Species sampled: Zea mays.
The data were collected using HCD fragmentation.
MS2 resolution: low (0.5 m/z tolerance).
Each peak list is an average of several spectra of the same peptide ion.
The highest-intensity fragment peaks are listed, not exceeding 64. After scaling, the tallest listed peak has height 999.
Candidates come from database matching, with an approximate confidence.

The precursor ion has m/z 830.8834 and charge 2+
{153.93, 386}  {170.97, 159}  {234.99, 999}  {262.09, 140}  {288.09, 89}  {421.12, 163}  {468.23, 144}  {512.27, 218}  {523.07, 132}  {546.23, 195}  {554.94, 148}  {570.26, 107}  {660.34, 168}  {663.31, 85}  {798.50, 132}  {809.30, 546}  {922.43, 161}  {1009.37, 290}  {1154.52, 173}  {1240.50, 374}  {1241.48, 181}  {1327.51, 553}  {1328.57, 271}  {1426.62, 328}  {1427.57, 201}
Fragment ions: 809.30 (y8), 922.43 (y9 +I), 1009.37 (y10 +S), 1240.50 (y13 +SGS), 1327.51 (y14 +S), 1426.62 (y15 +V), 234.99 (b2 +SM(+15.99)), 421.12 (b4 +VS), 1241.48 (y13 isotope), 1328.57 (y14 isotope), 1427.57 (y15 isotope)
Peptide candidates:
* SM(+15.99)VSSGSSIFSAGTGNR [strong]
Molecular formula: C66H109N21O27S | Calculated monoisotopic mass: 1659.7522 Da | Bond coverage: 6 of 16 | Order not fixed by the main ion series: S1-M2, S5-S7, F10-R17